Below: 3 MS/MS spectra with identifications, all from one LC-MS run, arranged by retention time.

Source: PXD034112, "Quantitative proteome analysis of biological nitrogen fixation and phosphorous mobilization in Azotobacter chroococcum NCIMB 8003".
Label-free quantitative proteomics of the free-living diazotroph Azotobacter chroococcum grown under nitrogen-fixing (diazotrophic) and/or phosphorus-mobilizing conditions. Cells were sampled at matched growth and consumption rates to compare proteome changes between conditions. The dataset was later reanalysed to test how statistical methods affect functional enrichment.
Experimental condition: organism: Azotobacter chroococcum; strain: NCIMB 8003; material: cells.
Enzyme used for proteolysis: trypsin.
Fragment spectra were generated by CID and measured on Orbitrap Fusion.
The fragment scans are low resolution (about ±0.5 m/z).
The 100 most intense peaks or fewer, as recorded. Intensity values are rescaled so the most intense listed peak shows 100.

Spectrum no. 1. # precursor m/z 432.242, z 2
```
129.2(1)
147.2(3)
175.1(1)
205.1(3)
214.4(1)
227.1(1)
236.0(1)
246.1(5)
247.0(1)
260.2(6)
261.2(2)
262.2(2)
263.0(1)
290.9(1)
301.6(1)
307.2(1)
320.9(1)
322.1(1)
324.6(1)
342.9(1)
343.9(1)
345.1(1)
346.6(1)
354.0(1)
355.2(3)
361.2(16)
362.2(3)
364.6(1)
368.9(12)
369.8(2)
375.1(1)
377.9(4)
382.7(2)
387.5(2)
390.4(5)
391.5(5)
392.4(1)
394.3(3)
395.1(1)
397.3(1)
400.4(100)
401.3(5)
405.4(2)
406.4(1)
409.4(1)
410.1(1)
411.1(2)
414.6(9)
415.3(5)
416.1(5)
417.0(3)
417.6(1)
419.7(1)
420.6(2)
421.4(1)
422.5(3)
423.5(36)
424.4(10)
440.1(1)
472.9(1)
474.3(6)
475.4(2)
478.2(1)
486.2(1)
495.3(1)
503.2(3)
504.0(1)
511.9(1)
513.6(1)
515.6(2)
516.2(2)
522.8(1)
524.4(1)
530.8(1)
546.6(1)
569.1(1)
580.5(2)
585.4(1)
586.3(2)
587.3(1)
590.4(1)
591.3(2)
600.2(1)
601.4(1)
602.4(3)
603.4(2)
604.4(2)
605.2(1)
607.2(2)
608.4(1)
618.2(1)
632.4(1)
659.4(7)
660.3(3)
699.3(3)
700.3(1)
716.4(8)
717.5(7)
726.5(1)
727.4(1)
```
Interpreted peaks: 147.2 (y1), 260.2 (y2), 361.2 (y3), 474.3 (y4), 602.4 (y5), 659.4 (y6), 716.4 (y7), 205.1 (b2), 262.2 (b3), 503.2 (b5), 423.5 (prec-H2O²⁺), 475.4 (y4 iso1), 504.0 (b5 iso1), 660.3 (y6 iso1)
First choice: M[Oxidation]GGQLTIK
ID confidence: 99%
PTMs: oxidation on M1; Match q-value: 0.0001

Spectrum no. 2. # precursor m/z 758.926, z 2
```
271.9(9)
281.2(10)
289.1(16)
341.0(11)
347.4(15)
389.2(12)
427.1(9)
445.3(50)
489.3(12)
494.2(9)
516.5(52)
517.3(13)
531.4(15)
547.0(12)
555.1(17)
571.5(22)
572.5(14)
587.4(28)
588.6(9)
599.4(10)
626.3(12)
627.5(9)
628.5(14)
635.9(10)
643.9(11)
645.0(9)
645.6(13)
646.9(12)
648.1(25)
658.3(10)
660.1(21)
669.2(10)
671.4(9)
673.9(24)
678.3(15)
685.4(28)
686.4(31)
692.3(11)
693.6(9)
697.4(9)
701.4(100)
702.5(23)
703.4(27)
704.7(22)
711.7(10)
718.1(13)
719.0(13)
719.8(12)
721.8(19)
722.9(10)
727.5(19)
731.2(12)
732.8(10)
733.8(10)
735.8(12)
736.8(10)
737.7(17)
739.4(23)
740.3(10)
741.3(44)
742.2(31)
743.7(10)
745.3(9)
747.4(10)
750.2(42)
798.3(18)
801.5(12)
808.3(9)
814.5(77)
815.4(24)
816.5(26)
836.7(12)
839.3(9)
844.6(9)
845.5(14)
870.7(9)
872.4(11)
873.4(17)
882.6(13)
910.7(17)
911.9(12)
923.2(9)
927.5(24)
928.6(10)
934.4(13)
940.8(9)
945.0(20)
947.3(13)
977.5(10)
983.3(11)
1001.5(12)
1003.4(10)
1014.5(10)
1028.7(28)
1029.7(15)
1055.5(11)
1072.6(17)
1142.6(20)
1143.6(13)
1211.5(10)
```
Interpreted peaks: 289.1 (y2), 445.3 (y4), 516.5 (y5), 587.4 (y6), 701.4 (y7), 814.5 (y8), 927.5 (y9), 1028.7 (y10), 1142.6 (y11), 628.5 (y12²⁺), 489.3 (b5), 703.4 (b7), 816.5 (b8), 1001.5 (b10), 1072.6 (b11), 686.4 (b7-NH3), 1055.5 (b11-NH3), 685.4 (b7-H2O or y14²⁺), 750.2 (prec-H2O²⁺), 517.3 (y5 iso1), 588.6 (y6 iso1), 702.5 (y7 iso1), 815.4 (y8 iso1), 928.6 (y9 iso1), 1029.7 (y10 iso1), 1143.6 (y11 iso1)
First choice: FGGLNTLINAAGVNR
ID confidence: 99%
PTMs: none; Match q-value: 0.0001

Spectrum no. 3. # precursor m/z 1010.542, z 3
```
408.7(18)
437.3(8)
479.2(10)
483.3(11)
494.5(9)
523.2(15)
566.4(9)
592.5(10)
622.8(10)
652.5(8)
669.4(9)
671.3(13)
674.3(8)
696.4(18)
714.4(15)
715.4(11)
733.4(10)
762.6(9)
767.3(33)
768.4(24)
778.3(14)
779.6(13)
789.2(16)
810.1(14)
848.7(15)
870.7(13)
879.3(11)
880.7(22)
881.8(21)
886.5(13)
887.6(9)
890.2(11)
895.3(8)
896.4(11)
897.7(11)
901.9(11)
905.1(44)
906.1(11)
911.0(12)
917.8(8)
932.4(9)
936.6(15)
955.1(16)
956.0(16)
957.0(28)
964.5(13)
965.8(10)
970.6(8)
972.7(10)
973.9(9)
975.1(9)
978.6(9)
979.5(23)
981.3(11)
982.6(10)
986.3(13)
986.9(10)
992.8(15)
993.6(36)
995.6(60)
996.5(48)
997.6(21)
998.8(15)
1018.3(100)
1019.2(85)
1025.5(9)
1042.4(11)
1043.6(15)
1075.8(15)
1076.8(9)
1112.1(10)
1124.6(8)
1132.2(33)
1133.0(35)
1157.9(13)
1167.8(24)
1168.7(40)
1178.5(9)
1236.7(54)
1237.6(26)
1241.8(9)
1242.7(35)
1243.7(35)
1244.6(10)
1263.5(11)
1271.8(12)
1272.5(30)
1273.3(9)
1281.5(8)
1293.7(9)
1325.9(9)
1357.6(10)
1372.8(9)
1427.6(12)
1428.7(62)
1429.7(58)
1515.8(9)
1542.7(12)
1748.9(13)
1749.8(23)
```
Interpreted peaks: 1042.4 (y9), 1018.3 (y19²⁺), 1075.8 (y20²⁺), 1132.2 (y21²⁺), 1167.8 (y22²⁺), 1271.8 (y24²⁺), 696.4 (b7), 767.3 (b8), 880.7 (b9), 995.6 (b10), 905.1 (y17²⁺ or y26³⁺), 996.5 (b10 iso1)
First choice: LGFAVAHAIDPEAPAVEGLEPEATELARR
ID confidence: 90%
PTMs: none; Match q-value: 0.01